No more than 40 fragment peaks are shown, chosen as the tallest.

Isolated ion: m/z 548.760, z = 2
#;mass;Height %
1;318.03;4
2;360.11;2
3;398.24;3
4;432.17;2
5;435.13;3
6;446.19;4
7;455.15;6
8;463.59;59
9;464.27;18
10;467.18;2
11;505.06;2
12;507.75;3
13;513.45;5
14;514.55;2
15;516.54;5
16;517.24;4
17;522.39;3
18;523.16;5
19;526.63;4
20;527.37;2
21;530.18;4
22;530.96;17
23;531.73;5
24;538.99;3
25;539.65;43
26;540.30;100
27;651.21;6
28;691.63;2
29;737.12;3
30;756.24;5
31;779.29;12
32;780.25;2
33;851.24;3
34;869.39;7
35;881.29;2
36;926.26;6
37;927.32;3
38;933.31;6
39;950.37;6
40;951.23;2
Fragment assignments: 360.11 (y3 +NVK), 523.16 (y4 +M(diox)), 651.21 (y5 +Q), 779.29 (y6 +Q), 926.26 (y7 +M(ox)), 463.59 (y7++), 318.03 (b3 +GIM(ox)), 446.19 (b4 +Q), 737.12 (b6 +QM(diox)), 851.24 (b7 +N), 950.37 (b8 +V), 933.31 (b8-NH3), 539.65 (parent-H2O++), 780.25 (y6 iso1), 927.32 (y7 iso1), 951.23 (b8 iso1)
Suggested sequence: GIM(ox)QQM(diox)NVK (prob. 90%)
Chemical formula: C43H77N13O16S2; Monoisotopic mass: 1095.5053 Da; Share of listed intensity explained: 44%; Cleavages seen: 7 of 8; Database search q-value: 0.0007; Residues whose order the peaks leave open: G1-I2

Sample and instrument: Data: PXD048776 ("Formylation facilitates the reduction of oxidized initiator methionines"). Sample from Escherichia coli. Recorded for this sample: method: C18 nanoLC, Orbitrap Fusion Lumos, positive mode, DDA CID. Enzymatic digestion was performed using trypsin. How were the ions fragmented? By CID. The fragment scans are low resolution (about ±0.5 m/z).